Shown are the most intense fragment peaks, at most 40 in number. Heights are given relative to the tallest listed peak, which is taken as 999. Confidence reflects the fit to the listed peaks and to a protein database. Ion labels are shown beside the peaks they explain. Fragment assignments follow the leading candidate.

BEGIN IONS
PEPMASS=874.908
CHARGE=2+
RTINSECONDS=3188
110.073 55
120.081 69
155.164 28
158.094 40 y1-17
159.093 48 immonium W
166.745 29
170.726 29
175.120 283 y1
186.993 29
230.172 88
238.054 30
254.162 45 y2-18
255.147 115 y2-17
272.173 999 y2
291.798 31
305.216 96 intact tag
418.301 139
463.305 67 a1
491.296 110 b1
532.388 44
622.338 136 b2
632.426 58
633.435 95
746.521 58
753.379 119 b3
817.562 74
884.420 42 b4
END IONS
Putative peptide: [+304.2071]-WMMMPSYMDPR (very strong, 99%)
Modified residues: a TMTpro tag on the N-terminus; Elemental formula: C71[13C]7H118N16[15N]2O19S4; Monoisotopic mass: 1747.7879 Da; Share of listed intensity explained: 71%; Bond coverage: 6 of 10; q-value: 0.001; Protein match: Protein PRRC2B (Prrc2b, Q7TPM1); Location: 691-701; Organism: Mus musculus; Stretches of unproven order: P5-D9

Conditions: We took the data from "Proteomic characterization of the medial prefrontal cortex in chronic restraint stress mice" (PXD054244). The material is from Mus musculus. Conditions of this sample: material: medial prefrontal cortex. The protease used was trypsin. Measured on Orbitrap Fusion Lumos.